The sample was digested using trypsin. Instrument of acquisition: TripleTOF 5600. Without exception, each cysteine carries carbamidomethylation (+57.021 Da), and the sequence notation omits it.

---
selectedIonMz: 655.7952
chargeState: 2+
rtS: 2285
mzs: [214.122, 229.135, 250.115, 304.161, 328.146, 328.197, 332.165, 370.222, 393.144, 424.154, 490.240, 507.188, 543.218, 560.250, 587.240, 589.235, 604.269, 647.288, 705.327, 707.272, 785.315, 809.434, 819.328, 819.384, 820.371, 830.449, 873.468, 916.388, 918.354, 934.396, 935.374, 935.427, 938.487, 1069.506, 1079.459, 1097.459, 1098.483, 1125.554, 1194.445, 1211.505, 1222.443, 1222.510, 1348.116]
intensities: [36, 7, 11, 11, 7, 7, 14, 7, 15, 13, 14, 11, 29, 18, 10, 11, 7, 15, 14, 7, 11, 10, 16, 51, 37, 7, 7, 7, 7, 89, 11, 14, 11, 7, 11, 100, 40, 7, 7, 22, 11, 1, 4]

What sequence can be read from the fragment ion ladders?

The precursor ion at m/z 655.7952 carries charge 2+, so its neutral mass is 1309.576 Da.

For the y series, read from the C-terminus and start from water plus a proton (19.018):
y2 304.161: +285.143 = maybe E + R, or V + W; order not shown
y3 490.240: +186.079 = W
y5 705.327: +215.087 = maybe N + T, or Q + S; order not shown
y6 819.384: +114.057 = N
y7 934.396: +115.012 = D
y8 1097.459: +163.063 = Y
y9 1211.505: +114.046 = N
Last y ion to whole peptide (MH+): 99.08 = V

Partial sequence: VNYDN{215.087}W{285.143}.

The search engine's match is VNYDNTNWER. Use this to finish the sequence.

215.087 = TN (calculated 215.091)
285.143 = ER (calculated 285.144)
Total: 1309.569 Da calculated, 1309.576 Da from the precursor.

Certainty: 99%
Annotation: 214.122 -> b2, 304.161 -> y2, 490.240 -> y3, 589.235 -> b5-NH3, 647.288 -> p-NH3 2+, 705.327 -> y5, 819.384 -> y6, 916.388 -> y7-H2O, 934.396 -> y7, 1079.459 -> y8-H2O, 1097.459 -> y8, 1211.505 -> y9